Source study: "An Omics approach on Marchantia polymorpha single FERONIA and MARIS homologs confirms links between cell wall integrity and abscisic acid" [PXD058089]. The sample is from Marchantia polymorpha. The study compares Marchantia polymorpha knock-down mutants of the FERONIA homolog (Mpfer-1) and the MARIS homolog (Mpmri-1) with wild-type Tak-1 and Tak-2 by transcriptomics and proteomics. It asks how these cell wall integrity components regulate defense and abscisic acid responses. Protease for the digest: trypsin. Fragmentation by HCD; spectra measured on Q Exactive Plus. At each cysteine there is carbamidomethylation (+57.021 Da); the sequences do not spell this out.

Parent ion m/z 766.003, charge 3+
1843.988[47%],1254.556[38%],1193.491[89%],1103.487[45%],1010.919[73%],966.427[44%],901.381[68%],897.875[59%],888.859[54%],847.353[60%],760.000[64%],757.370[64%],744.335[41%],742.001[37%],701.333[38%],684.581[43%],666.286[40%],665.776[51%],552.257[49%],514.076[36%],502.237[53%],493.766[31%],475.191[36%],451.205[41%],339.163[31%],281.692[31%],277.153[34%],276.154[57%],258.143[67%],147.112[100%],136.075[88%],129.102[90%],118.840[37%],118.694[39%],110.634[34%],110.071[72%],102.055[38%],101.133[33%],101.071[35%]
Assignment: RSEEEAQAYEHSFETPEEK
Probability correct: 0.90
Modifications: none
Elemental formula: C97H142N26O39
Calculated mass: 2294.9927 Da
Share of listed intensity explained: 65%
Protein match: Protein root UVB sensitive 1, chloroplastic (AXG93_2587s1460, A0A176WS49)
Position in protein: 352-370
Organism: Marchantia polymorpha
Observed mass: 2294.987 Da
Residues the ladder does not order: R1-A8, Y9-E10, S12-E14, P16-E17
Matched peaks: [(101.071, "Q immonium"), (102.055, "E immonium"), (110.071, "H immonium"), (129.102, "y1-H2O"), (136.075, "Y immonium"), (147.112, "y1"), (258.143, "y2-H2O"), (276.154, "y2"), (451.205, "b8 2+"), (502.237, "y4"), (552.257, "y9 2+"), (665.776, "b11 2+"), (760.000, "p-H2O 3+"), (847.353, "b14 2+"), (888.859, "b15-H2O 2+"), (897.875, "b15 2+"), (901.381, "b8"), (966.427, "y8"), (1010.919, "b17 2+"), (1103.487, "y9"), (1193.491, "b10")]